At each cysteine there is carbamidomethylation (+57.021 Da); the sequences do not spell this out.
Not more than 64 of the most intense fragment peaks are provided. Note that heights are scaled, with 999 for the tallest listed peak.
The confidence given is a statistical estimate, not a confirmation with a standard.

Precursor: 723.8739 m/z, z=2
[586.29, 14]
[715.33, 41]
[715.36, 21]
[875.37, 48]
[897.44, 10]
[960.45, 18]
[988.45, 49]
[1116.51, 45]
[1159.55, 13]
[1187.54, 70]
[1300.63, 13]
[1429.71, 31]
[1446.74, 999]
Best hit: RDNSLECIQAIK - 99%
Modified residues: only the fixed ones | Theoretical neutral mass: 1445.7297 Da | Mass error: +2.5 ppm | Bonds covered: 7 of 11 | Residues whose order the peaks leave open: R1-L5
Ions assigned:
b5: 586.29
b6: 715.33
parent-NH3^2+: 715.36
b7: 875.37
a8: 960.45
b8: 988.45
b9: 1116.51
a10: 1159.55
b10: 1187.54
b11: 1300.63
parent: 1446.74

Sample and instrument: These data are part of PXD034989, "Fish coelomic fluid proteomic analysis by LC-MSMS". The sample was digested using trypsin. Run on timsTOF Pro.